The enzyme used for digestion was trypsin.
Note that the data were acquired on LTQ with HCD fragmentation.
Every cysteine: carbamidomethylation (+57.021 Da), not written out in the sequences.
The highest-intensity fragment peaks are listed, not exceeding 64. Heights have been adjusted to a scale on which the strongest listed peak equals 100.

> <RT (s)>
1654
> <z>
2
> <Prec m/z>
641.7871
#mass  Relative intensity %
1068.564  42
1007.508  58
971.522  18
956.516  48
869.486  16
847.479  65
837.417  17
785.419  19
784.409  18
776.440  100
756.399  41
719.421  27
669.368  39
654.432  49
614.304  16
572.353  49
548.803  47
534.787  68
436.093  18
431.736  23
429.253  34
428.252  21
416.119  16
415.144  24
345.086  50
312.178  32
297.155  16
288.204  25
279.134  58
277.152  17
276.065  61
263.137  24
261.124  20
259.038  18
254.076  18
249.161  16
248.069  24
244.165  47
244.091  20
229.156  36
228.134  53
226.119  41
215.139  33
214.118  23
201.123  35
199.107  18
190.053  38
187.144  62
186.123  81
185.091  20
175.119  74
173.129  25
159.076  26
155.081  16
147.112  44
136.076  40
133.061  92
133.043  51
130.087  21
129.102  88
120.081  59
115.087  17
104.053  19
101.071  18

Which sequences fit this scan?
DCCAGFGQVIR, very high, 99%

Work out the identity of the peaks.
Q immonium = 101.071 | F immonium = 120.081 | C(cam) immonium = 133.043 | y1 = 175.119 | a2 = 248.069 | b2 = 276.065 | y2 = 288.204 | b3 = 436.093 | y5 = 572.353 | y6 = 719.421 | y7 = 776.440 | y8 = 847.479 | y9 = 1007.508